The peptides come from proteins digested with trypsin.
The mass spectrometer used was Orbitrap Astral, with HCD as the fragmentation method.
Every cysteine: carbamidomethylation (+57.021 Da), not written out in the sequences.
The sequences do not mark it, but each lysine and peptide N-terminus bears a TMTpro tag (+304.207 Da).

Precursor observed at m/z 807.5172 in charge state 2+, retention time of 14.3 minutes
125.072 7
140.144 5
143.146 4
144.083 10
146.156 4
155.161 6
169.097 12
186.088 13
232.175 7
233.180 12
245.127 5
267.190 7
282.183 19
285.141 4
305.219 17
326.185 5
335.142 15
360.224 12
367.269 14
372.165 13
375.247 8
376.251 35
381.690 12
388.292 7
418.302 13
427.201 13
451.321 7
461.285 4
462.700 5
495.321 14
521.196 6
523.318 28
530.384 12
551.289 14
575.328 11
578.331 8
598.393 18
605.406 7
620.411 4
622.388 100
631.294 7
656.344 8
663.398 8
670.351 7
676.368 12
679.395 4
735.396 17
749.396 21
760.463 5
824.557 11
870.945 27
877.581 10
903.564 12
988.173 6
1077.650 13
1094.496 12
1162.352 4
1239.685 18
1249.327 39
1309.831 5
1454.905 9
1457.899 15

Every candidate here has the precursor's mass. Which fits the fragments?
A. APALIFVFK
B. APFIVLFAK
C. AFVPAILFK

Candidate C: AFVPAILFK. A count of matched b and y ions gives 3 for A, 2 for B and 7 for C.

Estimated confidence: 0.99
Marked peaks: 451.32: y1 +K; 598.39: y2 +F; 824.56: y4 +IL; 376.25: b1 +A; 523.32: b2 +F; 622.39: b3 +V; 903.56: b6 +PAI; 495.32: a2; 282.18: int PAI